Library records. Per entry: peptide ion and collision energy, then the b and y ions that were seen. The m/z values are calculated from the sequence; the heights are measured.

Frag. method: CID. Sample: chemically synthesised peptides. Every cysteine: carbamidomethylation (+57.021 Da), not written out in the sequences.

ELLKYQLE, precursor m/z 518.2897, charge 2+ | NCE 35
(148.06 157) = y_1,
(243.13 205) = b_2,
(261.14 626) = y_2,
(356.22 48) = b_3,
(388.22 24) = b_6^2,
(389.20 157) = y_3,
(397.23 181) = y_6^2,
(444.76 205) = b_7^2,
(453.77 36) = y_7^2,
(484.31 36) = b_4,
(552.27 1000) = y_4,
(647.38 36) = b_5,
(680.36 530) = y_5,
(775.43 169) = b_6,
(793.45 385) = y_6,
(888.52 253) = b_7,
(906.53 24) = y_7

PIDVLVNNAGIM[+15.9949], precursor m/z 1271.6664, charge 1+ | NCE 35
(407.20 43) = y_4,
(425.24 87) = b_4,
(521.24 33) = y_5,
(538.32 130) = b_5,
(635.28 228) = y_6,
(637.39 272) = b_6,
(734.35 315) = y_7,
(751.43 239) = b_7,
(847.43 152) = y_8,
(865.48 250) = b_8,
(936.51 565) = b_9,
(946.50 54) = y_9,
(993.54 217) = b_10,
(1061.53 130) = y_10,
(1106.62 1000) = b_11,
(1174.61 11) = y_11

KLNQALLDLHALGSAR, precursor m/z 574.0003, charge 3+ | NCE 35
(175.12 40) = y_1,
(178.62 20) = b_3^2,
(242.19 30) = b_2,
(246.16 20) = y_2,
(252.15 30) = y_5^2,
(333.19 50) = y_3,
(356.23 540) = b_3,
(390.21 470) = y_4,
(391.25 90) = b_7^2,
(412.74 1000) = y_8^2,
(470.25 90) = y_9^2,
(484.29 10) = b_4,
(503.29 790) = y_5,
(505.31 30) = b_9^2,
(526.80 70) = y_10^2,
(555.32 60) = b_5,
(574.33 10) = y_6,
(583.34 70) = y_11^2,
(609.35 370) = b_11^2,
(618.86 160) = y_12^2,
(665.90 140) = b_12^2,
(668.41 80) = b_6,
(682.89 50) = y_13^2,
(694.41 70) = b_13^2,
(711.39 260) = y_7,
(737.92 10) = b_14^2,
(739.91 280) = y_14^2,
(773.44 20) = b_15^2,
(781.49 60) = b_7,
(796.45 600) = y_15^2,
(824.47 60) = y_8,
(896.52 980) = b_8,
(939.50 90) = y_9,
(1009.60 350) = b_9,
(1052.58 50) = y_10,
(1165.67 20) = y_11,
(1236.71 20) = y_12